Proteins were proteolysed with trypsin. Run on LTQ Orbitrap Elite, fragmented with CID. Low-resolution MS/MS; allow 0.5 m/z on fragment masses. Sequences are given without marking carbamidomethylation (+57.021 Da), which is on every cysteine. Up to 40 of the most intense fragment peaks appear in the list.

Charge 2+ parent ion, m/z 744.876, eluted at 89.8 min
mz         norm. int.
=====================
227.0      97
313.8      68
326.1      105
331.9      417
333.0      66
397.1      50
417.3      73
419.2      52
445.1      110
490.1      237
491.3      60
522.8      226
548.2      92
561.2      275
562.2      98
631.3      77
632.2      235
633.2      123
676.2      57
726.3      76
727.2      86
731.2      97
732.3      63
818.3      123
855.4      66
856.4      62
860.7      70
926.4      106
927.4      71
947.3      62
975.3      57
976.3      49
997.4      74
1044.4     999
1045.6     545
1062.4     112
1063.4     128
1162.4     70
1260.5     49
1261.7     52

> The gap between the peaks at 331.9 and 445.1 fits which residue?
Observed difference: 113.2. Matching residue: leucine or isoleucine (L/I). Residue mass: 113.1.

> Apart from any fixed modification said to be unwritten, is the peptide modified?
No, none to report.

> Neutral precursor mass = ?
1487.737 Da, i.e. (m/z − 1.00728) × 2.

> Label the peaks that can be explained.
mz,ion
419.2,y3
548.2,y4
676.2,y5
818.3,y7
947.3,y8
1044.4,y9
522.8,y9(2+)
331.9,b3
445.1,b4
1045.6,y9 iso1

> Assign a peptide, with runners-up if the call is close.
{"SDEIPEAAKEIMR": "secure"}